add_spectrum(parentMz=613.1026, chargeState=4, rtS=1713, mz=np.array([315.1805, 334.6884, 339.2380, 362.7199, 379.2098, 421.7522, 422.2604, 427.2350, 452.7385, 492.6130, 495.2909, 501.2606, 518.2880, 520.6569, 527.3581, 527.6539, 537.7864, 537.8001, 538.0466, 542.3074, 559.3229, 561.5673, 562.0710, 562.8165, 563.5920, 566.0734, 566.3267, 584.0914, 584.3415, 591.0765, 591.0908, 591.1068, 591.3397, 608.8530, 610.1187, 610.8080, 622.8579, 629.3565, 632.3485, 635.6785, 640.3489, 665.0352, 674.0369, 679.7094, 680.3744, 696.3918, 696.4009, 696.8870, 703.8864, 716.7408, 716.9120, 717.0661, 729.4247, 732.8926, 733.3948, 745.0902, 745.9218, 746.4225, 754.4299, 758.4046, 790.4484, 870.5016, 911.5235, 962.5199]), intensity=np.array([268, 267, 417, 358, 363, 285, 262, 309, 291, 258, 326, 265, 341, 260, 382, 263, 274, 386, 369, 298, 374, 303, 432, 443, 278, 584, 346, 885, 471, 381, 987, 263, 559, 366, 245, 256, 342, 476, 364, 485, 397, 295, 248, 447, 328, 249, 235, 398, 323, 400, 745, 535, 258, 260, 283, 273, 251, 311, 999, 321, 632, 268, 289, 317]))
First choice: GRTWKGAIFGGFKSKDSVPKLVA, 99%
PTMs: none
Calculated monoisotopic mass: 2448.3641 Da
Error: +7.0 ppm
Intensity explained: 28%
Bonds covered: 12 of 22
Protein: Alcohol dehydrogenase 1 (Adh1, P00329)
Organism: Mus musculus
Order not fixed by the main ion series: G1-T3, G6-A7, G11-K13, S14-V18, V22-A23
Assigned peaks: 315.1805 [b(3)], 334.6884 [b(6)-H2O^2+], 379.2098 [b(7)^2+], 427.2350 [b(8)-NH3^2+], 501.2606 [b(4)], 527.3581 [y(5)], 537.8001 [b(10)^2+], 608.8530 [prec-NH3^4+], 629.3565 [b(5)], 674.0369 [b(19)^3+], 703.8864 [b(13)^2+], 716.7408 [b(20)^3+], 716.9120 [y(14)^2+], 754.4299 [b(21)^3+], 790.4484 [y(15)^2+], 870.5016 [b(8)]

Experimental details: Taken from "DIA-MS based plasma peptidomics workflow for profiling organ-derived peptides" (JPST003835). Biological source: Mus musculus. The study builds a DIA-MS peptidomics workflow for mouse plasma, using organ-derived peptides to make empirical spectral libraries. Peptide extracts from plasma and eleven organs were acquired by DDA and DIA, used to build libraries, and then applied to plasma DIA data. Recorded for this sample: material: liver; extract: endogenous peptide extract. The peptides under study were measured in the absence of a protease digestion step. Instrument: timsTOF HT.